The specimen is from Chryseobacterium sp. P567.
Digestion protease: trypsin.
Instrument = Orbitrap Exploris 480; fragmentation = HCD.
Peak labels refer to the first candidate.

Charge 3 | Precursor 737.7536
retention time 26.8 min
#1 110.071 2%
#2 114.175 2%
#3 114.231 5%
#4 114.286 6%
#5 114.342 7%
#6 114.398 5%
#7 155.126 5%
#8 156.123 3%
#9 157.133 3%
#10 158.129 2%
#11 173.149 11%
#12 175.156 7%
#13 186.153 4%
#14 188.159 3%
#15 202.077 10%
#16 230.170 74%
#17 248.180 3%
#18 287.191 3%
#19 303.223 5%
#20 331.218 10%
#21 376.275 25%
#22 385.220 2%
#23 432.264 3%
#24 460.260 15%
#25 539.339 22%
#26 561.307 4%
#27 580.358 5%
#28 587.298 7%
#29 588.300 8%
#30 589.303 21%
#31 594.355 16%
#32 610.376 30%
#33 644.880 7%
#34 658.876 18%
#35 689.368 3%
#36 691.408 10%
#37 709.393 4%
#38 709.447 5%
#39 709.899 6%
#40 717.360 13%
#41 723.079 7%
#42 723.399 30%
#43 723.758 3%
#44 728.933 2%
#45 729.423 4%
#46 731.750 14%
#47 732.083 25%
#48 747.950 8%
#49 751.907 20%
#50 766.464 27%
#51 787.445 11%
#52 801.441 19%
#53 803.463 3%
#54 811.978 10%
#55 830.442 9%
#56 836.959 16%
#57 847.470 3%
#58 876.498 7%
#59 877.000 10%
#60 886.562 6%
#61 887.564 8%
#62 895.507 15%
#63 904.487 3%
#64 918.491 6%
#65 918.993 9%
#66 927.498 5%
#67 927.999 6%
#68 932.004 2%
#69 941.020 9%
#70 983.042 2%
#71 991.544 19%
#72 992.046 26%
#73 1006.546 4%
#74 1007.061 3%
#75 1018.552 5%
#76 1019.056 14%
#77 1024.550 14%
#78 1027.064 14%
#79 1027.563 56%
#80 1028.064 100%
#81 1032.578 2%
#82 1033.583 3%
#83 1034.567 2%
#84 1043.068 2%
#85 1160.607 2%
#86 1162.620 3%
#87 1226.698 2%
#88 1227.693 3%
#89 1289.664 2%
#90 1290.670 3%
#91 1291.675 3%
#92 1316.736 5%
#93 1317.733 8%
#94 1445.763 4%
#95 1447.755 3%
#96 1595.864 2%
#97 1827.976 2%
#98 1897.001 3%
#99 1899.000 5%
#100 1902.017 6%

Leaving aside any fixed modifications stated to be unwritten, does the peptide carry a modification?
Yes, this peptide carries a TMT 6/10/11-plex tag on the N-terminus, a TMT 6/10/11-plex tag on K6 and a TMT 6/10/11-plex tag on K13.

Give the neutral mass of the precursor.
The value is 2210.239 Da, the product of (m/z − 1.00728) and 3.

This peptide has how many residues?
Residues: 13.

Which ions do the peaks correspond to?
m/z 376.28: y1
m/z 539.34: y2
m/z 610.38: y3
m/z 709.45: y4
m/z 766.46: y5
m/z 895.51: y6
m/z 1024.55: y7
m/z 691.41: y8^2
m/z 747.95: y9^2
m/z 811.98: y10^2
m/z 876.50: y11^2
m/z 941.02: y12^2
m/z 331.22: b1
m/z 460.26: b2
m/z 589.30: b3
m/z 717.36: b4
m/z 830.44: b5
m/z 594.36: b6^2
m/z 1316.74: b7
m/z 658.88: b7^2
m/z 723.40: b8^2
m/z 751.91: b9^2
m/z 801.44: b10^2
m/z 836.96: b11^2
m/z 918.49: b12^2
m/z 1006.55: y7-H2O
m/z 803.46: y10-NH3^2
m/z 303.22: a1
m/z 432.26: a2
m/z 561.31: a3
m/z 689.37: a4
m/z 731.75: prec-H2O^3
m/z 732.08: prec-NH3^3
m/z 230.17: whole tag
m/z 877.00: y11^2 isotope
m/z 918.99: b12^2 isotope
m/z 1317.73: b7 isotope

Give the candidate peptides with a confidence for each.
[TMT6plex]-TEEQLK[TMT6plex]EEGVAYK[TMT6plex]
Conf.: 99%